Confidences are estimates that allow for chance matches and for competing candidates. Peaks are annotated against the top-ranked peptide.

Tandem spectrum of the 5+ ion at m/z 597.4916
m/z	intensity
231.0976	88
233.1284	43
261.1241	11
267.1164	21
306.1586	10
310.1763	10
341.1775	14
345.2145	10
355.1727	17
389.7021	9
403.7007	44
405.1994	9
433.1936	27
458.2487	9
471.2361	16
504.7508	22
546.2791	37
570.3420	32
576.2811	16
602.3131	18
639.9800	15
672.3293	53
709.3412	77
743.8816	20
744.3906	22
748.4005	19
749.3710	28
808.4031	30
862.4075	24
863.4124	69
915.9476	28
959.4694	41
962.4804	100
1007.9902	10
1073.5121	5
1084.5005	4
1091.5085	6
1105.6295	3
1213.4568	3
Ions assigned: {"y11++": 743.8816, "y12++ +E": 808.4031, "y14++ +SQ": 915.9476, "y15++ +S": 959.4694, "y15+++": 639.9800, "y16++ +P": 1007.9902, "y16+++": 672.3293, "b4": 433.1936, "b5 +I": 546.2791, "b6 +Y": 709.3412, "b6++": 355.1727, "b7++ +P": 403.7007, "a4": 405.1994, "internal YP-CO": 233.1284, "internal YP": 261.1241}
Rank 1: ASHHIYPYPSSQEDEEWLRPVMRR
Estimated probability: 0.90
Also possible: nothing close
Modifications: none | Molecular formula: C132H195N39O39S | Monoisotopic mass: 2982.4195 Da | Precursor mass error: +0.7 ppm | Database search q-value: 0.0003 | Protein match: SWI/SNF complex subunit SMARCC1 (Smarcc1, P97496) | Protein's organism: Mus musculus

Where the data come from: The sample comes from Mus musculus. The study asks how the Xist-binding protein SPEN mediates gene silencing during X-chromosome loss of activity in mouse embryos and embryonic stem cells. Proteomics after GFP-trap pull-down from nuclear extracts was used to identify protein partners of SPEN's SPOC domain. The sample: material: nuclear extract; extract: GFP-trap immunoprecipitate. The peptides come from proteins digested with trypsin. Mass spectrometer: Q Exactive HF-X. Fragmentation method: HCD.